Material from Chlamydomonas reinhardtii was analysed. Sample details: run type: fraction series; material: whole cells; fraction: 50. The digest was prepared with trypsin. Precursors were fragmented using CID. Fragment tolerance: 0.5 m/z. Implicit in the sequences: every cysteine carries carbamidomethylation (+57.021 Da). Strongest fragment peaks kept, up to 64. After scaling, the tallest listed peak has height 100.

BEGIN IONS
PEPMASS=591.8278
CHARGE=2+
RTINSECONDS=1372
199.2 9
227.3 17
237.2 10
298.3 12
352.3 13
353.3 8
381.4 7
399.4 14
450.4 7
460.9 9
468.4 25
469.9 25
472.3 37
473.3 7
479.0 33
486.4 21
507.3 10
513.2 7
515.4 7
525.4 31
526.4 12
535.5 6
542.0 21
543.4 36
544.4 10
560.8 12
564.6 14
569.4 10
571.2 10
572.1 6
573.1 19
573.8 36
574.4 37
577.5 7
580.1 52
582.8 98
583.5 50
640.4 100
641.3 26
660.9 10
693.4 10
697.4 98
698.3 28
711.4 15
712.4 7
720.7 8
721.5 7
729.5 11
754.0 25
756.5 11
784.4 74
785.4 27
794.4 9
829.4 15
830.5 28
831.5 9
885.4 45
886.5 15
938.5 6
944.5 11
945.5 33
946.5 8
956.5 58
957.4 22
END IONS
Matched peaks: 472.3 = y4, 640.4 = y6 +PA, 697.4 = y7 +G, 784.4 = y8 +S, 885.4 = y9 +T, 956.5 = y10 +A, 479.0 = y10++, 535.5 = y11++ +L, 227.3 = b2 +LL, 298.3 = b3 +A, 399.4 = b4 +T, 486.4 = b5 +S, 711.4 = b8 +GPA, 938.5 = y10-H2O, 381.4 = b4-H2O, 468.4 = b5-H2O, 693.4 = b8-H2O, 199.2 = a2, 515.4 = a6, 543.4 = b6 or y5, 582.8 = parent-H2O++, 473.3 = y4 isotope, 641.3 = y6 isotope, 698.3 = y7 isotope, 712.4 = b8 isotope, 785.4 = y8 isotope, 886.5 = y9 isotope, 957.4 = y10 isotope
Candidate: LLATSGPAPAER
Match confidence: 99%
Modifications: none
Monoisotopic mass: 1181.6404 Da
Mass error: +0.5 ppm
Precursor neutral mass: 1181.641 Da
Order taken from the database: P7-A8, P9-R12